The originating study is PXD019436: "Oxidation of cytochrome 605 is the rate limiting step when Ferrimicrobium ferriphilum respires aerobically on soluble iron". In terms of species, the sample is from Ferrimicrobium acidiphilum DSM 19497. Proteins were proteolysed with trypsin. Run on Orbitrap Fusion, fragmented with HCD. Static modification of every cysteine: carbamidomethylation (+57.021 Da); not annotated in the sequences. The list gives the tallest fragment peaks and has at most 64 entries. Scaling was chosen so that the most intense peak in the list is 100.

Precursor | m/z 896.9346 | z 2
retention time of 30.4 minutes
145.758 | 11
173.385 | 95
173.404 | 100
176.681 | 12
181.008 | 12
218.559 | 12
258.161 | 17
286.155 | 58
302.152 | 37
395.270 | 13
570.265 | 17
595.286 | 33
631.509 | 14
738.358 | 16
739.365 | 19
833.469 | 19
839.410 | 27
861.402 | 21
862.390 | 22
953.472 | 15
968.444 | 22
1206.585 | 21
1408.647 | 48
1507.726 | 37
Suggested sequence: VWVSDEDESAATATIAK, highly likely, 90%
Molecular formula: C77H121N19O30 | Theoretical neutral mass: 1791.8527 Da | Error: +1.1 ppm | Backbone bonds with an ion: 4 of 16 | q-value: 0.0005 | Protein's organism: Ferrimicrobium acidiphilum | Order taken from the database: V1-W2, S4-D5, E6-E8, S9-K17
Fragment matches:
  286.16 b2
  1408.65 y14
  1507.73 y15
  595.29 y12-NH3++
  1206.59 y12
  833.47 y9
  258.16 a2